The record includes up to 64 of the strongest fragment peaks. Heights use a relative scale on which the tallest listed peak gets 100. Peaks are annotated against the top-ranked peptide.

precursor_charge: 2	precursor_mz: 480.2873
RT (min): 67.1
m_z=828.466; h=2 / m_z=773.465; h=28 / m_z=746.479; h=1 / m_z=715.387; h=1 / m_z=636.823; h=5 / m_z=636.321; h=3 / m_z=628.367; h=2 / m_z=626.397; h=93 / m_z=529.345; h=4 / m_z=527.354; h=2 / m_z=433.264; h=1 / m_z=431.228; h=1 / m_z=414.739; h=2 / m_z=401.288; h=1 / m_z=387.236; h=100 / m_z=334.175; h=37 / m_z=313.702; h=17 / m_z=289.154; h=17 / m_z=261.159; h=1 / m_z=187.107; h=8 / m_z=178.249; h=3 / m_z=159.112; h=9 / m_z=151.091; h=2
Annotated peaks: 401.29 y3 +RLL; 529.35 y5 +GA; 626.40 y6 +P; 313.70 y6^2; 773.47 y7 +F; 387.24 y7^2; 187.11 b2 +SV; 334.18 b3 +F; 431.23 b4 +P; 715.39 b7 +GAR; 828.47 b8 +L; 414.74 b8^2; 159.11 a2
What it could be:
* SVFPGARLL (very strong, 99%)
Precursor error: +0.0 ppm
Bonds covered: 6 of 8
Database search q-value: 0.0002
Species: Homo sapiens

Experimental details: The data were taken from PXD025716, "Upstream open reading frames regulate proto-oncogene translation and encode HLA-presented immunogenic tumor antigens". The sample is from Homo sapiens. Conditions of this sample: material: CD34-enriched hematopoietic progenitor cells from mobilized blood; clinical group: benign (no hematological malignancy); extract: HLA class I peptides (W6/32 immunoaffinity); method: nano-LC-MS/MS, Orbitrap Fusion Lumos, CID, positive. Protease treatment was omitted before the peptides were measured. Fragmented by CID.